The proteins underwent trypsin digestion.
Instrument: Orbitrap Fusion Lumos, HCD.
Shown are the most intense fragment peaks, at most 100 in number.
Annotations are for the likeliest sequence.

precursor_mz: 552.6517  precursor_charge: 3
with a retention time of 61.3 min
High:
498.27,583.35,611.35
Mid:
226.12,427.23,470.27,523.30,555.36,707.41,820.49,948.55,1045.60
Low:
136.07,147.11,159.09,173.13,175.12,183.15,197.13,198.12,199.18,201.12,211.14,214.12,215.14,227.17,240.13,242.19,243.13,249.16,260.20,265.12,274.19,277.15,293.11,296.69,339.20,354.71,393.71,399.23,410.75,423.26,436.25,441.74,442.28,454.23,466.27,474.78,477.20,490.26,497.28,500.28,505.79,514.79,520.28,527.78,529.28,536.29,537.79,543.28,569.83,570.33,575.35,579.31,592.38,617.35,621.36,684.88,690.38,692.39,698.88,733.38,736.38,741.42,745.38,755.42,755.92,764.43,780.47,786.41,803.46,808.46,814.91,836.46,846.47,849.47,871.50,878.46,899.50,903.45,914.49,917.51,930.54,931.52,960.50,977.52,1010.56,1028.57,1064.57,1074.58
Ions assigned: no assignments
Match: not identified